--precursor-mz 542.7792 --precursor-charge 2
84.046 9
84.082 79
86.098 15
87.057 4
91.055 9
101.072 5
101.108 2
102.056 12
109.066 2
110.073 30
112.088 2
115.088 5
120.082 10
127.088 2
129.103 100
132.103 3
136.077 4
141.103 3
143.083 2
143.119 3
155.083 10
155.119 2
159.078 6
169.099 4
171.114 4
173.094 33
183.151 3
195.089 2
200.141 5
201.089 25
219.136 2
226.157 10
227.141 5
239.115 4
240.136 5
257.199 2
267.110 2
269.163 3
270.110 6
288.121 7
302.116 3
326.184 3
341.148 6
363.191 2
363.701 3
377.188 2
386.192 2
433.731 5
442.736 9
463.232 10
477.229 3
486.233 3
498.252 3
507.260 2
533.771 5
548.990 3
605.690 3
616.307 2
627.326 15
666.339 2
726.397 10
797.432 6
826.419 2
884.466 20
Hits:
#1 AESAVSRDHL (very strong, 99%)
PTMs: none
Formula: C44H73N15O17
Calculated mass: 1083.5309 Da
Precursor error: +11.9 ppm
Explained intensity: 41%
Bonds covered: 7 of 9
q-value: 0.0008
From protein: Protein-lysine N-methyltransferase SMYD4 (SMYD4, Q8IYR2)
Observed mass: 1083.544 Da
Assigned peaks: {"132.103": "y(1)", "269.163": "y(2)", "627.326": "y(5)", "726.397": "y(6)", "363.701": "y(6)++", "797.432": "y(7)", "884.466": "y(8)", "442.736": "y(8)++", "507.260": "y(9)++", "201.089": "b(2)", "288.121": "b(3)", "477.229": "b(9)++", "433.731": "y(8)-H2O++", "498.252": "y(9)-H2O++", "270.110": "b(3)-H2O", "341.148": "b(4)-H2O", "173.094": "a(2)", "533.771": "precursor-H2O++", "84.046": "immonium E-H2O", "86.098": "immonium L/I", "102.056": "immonium E", "110.073": "immonium H", "112.088": "immonium R-NH3"}

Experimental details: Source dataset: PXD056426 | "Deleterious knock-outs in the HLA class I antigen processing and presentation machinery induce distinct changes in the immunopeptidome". The sample was obtained from Homo sapiens. Experimental condition: strain: HAP1; material: cultured cells; extract: HLA class I immunopeptides (W6/32 immunoprecipitation). Proteolytic digestion was not part of the sample preparation. Spectra were recorded on Q Exactive HF using HCD fragmentation.